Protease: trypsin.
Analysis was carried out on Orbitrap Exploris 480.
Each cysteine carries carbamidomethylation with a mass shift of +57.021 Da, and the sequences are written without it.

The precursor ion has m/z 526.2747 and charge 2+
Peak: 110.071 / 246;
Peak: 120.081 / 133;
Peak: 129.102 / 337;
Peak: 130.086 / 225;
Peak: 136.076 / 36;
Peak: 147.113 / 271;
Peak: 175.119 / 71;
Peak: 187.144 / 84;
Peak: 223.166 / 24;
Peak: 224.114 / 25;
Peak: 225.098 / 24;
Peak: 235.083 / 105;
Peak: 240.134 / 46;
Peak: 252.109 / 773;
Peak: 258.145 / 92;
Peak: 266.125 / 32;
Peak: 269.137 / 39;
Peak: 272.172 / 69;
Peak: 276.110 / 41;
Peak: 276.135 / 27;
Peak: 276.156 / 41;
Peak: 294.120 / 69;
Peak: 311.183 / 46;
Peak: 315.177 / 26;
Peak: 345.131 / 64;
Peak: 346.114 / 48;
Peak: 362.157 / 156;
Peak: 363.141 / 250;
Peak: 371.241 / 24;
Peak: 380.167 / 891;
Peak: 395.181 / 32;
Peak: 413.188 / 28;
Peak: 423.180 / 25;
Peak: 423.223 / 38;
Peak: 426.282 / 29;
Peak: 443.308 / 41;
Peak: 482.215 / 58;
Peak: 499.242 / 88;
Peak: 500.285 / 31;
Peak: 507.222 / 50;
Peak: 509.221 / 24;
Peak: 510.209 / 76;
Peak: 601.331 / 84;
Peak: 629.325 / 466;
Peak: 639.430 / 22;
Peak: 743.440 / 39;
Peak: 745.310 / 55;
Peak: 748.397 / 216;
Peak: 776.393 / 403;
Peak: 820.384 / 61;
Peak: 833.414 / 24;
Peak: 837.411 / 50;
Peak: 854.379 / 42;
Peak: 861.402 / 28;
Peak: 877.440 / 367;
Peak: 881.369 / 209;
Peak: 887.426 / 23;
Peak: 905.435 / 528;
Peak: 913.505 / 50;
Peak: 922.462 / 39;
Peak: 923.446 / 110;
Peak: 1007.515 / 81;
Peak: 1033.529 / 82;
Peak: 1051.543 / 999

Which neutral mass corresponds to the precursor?
Multiplying (m/z − 1.00728) by 2 gives a neutral mass of 1050.535 Da.

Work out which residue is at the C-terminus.
Residue: lysine (K).

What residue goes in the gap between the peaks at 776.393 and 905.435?
The spacing comes out at 129.042. That corresponds to glutamate (E), residue mass 129.043.

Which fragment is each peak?
147.113  y1 +K
276.156  y2 +E
423.223  y3 +F
837.411  y6 +REE
371.241  b3 +TLR
500.285  b4 +E
629.325  b5 +E
776.393  b6 +F
905.435  b7 +E
129.102  y1-H2O
130.086  y1-NH3
258.145  y2-H2O
820.384  y6-NH3
887.426  b7-H2O
187.144  a2
601.331  a5
748.397  a6
877.440  a7
1051.543  precursor
120.081  Imm-F

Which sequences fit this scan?
TLREEFEK - very strong, 99%

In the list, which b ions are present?
b3, b4, b5, b6 and b7.

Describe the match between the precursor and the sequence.
Using the theoretical m/z of 526.2746, one obtains an error of +0.3 ppm.

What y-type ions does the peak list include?
y1, y2, y3 and y6.